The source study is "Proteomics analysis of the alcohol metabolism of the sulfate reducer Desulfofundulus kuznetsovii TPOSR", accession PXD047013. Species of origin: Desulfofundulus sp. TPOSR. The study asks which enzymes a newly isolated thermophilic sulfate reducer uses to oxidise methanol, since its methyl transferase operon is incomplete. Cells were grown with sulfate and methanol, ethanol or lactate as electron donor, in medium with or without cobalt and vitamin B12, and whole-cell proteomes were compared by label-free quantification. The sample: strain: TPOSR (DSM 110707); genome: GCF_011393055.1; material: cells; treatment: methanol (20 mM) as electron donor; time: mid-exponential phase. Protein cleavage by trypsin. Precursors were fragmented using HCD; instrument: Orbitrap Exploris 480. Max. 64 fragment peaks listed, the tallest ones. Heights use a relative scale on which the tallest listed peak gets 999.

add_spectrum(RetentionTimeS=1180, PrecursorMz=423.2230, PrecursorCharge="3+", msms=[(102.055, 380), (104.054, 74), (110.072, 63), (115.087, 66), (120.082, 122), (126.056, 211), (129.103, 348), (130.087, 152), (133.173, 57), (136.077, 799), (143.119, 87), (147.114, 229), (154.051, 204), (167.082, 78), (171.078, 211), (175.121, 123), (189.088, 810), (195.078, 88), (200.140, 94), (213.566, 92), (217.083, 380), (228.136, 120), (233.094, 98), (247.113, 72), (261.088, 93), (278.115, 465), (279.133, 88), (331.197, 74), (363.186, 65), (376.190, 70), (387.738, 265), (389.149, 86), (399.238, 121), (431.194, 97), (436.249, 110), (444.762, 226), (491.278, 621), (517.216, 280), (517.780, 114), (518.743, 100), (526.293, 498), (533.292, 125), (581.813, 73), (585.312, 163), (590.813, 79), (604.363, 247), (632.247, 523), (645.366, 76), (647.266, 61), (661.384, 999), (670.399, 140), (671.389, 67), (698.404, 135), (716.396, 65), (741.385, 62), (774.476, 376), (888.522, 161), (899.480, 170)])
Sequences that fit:
1. SEYNLGLGMRK (0.99)
Chemical formula: C54H90N16O17S
Calculated mass: 1266.6391 Da
Intensity explained: 65%
Bond coverage: 8 of 10
Termini: one end was not made by the enzyme
Interpreted peaks:
* 661.384 = y6
* 189.088 = a2
* 136.077 = imm Y
* 491.278 = y4
* 526.293 = y9^2+
* 278.115 = internal YN
* 102.055 = imm E
* 217.083 = b2
* 774.476 = y7
* 129.103 = y1-18
* 387.738 = y7^2+
* 604.363 = y5
* 147.114 = y1
* 444.762 = y8^2+
* 888.522 = y8
* 130.087 = y1-17
* 228.136 = internal NL
* 517.780 = y9-17^2+
* 436.249 = y8-17^2+
* 200.140 = internal NL-28
* 590.813 = y10^2+
* 104.054 = imm M
* 331.197 = y6^2+
* 581.813 = y10-18^2+
* 647.266 = b6-17